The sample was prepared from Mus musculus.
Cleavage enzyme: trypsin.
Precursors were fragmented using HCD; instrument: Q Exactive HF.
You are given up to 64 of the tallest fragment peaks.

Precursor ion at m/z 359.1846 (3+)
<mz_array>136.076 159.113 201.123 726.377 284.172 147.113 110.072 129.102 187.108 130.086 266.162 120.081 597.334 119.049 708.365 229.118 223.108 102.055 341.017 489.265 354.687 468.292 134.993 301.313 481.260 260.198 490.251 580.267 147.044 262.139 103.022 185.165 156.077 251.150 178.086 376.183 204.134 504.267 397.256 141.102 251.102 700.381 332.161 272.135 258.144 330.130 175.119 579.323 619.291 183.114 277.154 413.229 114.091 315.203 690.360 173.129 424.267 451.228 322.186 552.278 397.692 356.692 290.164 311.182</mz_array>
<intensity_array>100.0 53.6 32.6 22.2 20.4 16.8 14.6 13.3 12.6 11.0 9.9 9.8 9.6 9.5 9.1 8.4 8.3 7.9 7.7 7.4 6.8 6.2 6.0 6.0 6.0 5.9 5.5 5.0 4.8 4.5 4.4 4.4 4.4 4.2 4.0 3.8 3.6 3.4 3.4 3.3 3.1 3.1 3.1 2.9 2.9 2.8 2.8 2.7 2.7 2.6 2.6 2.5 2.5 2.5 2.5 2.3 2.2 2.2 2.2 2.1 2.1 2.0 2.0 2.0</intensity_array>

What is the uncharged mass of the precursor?
By the relation M = (m/z − 1.00728) × 3, M is 1074.532 Da.

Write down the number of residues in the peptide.
Residue count: 9.

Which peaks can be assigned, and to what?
[(102.06, "Imm-E"), (110.07, "Imm-H"), (129.10, "y1-H2O"), (130.09, "y1-NH3"), (136.08, "Imm-Y"), (147.11, "y1"), (159.11, "int(SV-CO)"), (187.11, "int(SV)"), (201.12, "int(VE-CO)"), (223.11, "a2"), (229.12, "int(VE)"), (251.10, "b2"), (251.15, "int(IH)"), (266.16, "y2-H2O"), (284.17, "y2"), (290.16, "y5-H2O++"), (322.19, "int(AIH)"), (330.13, "int(EEA)"), (332.16, "b3-H2O"), (354.69, "y6-H2O++"), (397.26, "y3"), (413.23, "y7++"), (451.23, "int(EAIH)"), (468.29, "y4"), (579.32, "y5-H2O"), (597.33, "y5"), (708.37, "y6-H2O"), (726.38, "y6")]

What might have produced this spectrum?
YSVEEAIHK, probability 0.99

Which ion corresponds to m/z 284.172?
The ion observed at m/z 284.172 is y2. It represents the last 2 residues (HK), charge 1+.

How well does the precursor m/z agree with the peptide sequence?
Expected m/z 359.1855; deviation -2.4 ppm.

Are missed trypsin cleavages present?
None present.

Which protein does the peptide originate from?
Sorting nexin-10 (Snx10, Q9CWT3), residues 140 to 148.